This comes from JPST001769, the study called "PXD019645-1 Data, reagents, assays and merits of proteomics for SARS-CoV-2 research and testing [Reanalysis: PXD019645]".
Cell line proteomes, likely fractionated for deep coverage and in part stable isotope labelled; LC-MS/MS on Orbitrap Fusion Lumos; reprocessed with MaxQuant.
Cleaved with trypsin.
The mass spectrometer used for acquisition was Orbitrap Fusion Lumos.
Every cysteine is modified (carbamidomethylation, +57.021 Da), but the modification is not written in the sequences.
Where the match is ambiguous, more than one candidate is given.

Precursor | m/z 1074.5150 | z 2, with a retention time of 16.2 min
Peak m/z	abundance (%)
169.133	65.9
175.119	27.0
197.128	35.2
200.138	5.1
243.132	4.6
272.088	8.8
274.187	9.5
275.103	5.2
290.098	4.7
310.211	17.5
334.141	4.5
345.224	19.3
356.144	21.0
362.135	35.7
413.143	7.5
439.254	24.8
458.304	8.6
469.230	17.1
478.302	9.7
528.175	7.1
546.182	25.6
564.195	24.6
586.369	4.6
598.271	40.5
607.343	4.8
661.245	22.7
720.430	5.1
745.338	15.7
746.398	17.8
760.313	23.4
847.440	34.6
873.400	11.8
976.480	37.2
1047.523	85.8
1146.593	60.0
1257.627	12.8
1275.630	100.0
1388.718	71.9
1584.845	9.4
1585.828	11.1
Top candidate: (pyro)-QYSSDPVIEVAETCQLAVR
P(correct): 0.99
Mods: cyclisation to pyroglutamate on the N-terminus | Chemical formula: C92H146N24O33S | Calculated monoisotopic mass: 2147.0205 Da | Error: -2.3 ppm | Explained intensity: 85% | Backbone bonds with an ion: 16 of 18
Fragment ions:
169.133	internal PV-CO
175.119	y1
197.128	internal PV
243.132	internal IE
272.088	internal SSD-H2O
274.187	y2
275.103	b2
290.098	internal SSD
310.211	internal PVI
334.141	a3
345.224	y3
362.135	b3
439.254	internal PVIE
458.304	y4
546.182	b5-H2O
564.195	b5
586.369	y5
661.245	b6
746.398	y6
760.313	b7
847.440	y7
873.400	b8
976.480	y8
1047.523	y9
1146.593	y10
1257.627	y11-H2O
1275.630	y11
1388.718	y12
1584.845	y14